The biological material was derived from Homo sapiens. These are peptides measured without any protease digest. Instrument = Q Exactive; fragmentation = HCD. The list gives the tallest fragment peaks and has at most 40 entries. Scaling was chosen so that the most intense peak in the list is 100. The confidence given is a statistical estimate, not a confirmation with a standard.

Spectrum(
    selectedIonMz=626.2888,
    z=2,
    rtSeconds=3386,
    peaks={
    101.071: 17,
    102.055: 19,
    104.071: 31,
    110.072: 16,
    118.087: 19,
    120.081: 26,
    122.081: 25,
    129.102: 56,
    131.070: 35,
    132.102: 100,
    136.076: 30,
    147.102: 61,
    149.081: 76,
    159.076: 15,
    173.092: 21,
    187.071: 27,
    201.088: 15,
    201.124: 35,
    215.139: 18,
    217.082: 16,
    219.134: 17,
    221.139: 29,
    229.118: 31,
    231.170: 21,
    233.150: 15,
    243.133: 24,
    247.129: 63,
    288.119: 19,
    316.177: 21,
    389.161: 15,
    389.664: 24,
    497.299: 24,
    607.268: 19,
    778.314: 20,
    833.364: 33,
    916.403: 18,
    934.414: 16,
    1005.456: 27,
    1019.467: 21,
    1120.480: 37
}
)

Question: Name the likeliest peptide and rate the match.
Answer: KEFDSPETADL (high, 99%)

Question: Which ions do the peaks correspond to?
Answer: 102.055 immonium E; 120.081 immonium F; 132.102 y1; 229.118 y2-H2O; 247.129 y2; 288.119 TAD internal; 607.268 b5; 833.364 b7; 916.403 b8-H2O; 934.414 b8; 1005.456 b9; 1120.480 b10

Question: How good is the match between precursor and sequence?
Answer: Calc. m/z 626.2906, error -2.9 ppm.

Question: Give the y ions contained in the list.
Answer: y1 and y2.

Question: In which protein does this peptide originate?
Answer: RCC1 and BTB domain-containing protein 1 (RCBTB1, Q8NDN9), residues 362 to 372.

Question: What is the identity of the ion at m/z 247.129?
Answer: m/z: 247.129 | Ion: y2 | Description: the last 2 residues (DL), charge 1+